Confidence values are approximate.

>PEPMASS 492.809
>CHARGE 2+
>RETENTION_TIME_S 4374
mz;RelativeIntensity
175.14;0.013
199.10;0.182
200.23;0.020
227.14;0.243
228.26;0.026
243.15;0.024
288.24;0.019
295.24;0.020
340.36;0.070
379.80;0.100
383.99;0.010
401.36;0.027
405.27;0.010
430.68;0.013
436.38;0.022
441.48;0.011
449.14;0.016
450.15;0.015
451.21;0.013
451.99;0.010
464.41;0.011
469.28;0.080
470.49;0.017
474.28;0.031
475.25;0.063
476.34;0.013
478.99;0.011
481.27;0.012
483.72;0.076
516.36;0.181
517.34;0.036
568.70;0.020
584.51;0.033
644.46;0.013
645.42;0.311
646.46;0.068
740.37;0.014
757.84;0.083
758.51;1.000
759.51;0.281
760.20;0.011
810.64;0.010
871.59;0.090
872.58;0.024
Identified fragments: 401.36 [y3 +LLR], 516.36 [y4 +N[+0.9840]], 645.42 [y5 +E], 758.51 [y6 +L], 379.80 [y6++], 871.59 [y7 +L], 436.38 [y7++], 227.14 [b2 +IL], 340.36 [b3 +L], 469.28 [b4 +E], 584.51 [b5 +N[+0.9840]], 199.10 [a2], 517.34 [y4 isotope], 646.46 [y5 isotope], 759.51 [y6 isotope], 872.58 [y7 isotope]
Plausible peptides:
#1 ILLEN[+0.9840]LLR | 99%
Molecular formula: C45H81N11O13
Calculated mass: 983.6015 Da
Matched intensity: 82%
Backbone bonds with an ion: 5 of 7
Measured neutral mass: 983.603 Da
Residues the ladder does not order: L6-R8

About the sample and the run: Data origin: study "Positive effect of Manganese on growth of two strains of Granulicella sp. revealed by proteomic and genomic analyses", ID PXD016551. Species sampled: Granulicella sp. Experimental condition: strain: 5B5; genome: CP046444; material: cells (cytosolic protein extract); time: day 4 of growth; medium: PSYL5 medium. Enzyme used for proteolysis: trypsin. Instrument used: LTQ Orbitrap Velos. Fragmentation used: CID. Fragment m/z values are accurate only to about 0.5.